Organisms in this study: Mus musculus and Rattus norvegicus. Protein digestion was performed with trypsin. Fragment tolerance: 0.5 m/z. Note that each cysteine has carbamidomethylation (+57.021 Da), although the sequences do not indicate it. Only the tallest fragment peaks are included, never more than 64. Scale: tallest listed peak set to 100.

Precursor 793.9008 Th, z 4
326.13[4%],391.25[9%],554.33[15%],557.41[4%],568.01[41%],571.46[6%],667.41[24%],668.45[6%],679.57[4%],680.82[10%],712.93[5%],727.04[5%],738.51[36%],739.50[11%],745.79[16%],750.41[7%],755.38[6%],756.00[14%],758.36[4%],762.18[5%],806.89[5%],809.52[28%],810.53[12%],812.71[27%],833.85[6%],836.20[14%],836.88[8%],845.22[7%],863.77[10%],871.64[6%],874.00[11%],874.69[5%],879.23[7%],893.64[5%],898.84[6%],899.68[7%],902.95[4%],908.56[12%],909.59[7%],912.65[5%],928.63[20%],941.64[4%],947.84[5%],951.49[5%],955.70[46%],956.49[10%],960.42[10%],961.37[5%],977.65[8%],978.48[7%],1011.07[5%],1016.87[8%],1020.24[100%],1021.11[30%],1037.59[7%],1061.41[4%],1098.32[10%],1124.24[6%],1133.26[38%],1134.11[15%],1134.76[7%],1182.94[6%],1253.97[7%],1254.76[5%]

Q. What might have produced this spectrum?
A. SQHQGPDDIYLDDLKALEPEVAALYFPK, 99%

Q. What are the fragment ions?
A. {"y3 +FPK": 391.25, "y4 +Y": 554.33, "y5 +L": 667.41, "y6 +A": 738.51, "y7 +A": 809.52, "y8 +V": 908.56, "y9 +E": 1037.59, "y10 +P": 1134.76, "y10^2": 568.01, "y15^2": 845.22, "y18^2 +LDD": 1016.87, "y19^2 +Y": 1098.32, "b7": 750.41, "b10^2 +DIY": 571.46, "b15^2": 863.77, "b17^2 +AL": 955.70, "b18^2 +E": 1020.24, "b20^2 +PE": 1133.26, "b20^3": 756.00, "b22^3 +VA": 812.71, "b24^3 +AL": 874.00, "y15-H2O^2 or b23^3": 836.20, "b9-H2O or y17^2": 960.42, "y5 isotope": 668.45, "y6 isotope": 739.50, "y7 isotope": 810.53, "y8 isotope": 909.59}

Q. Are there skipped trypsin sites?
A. It contains 1, located after K15.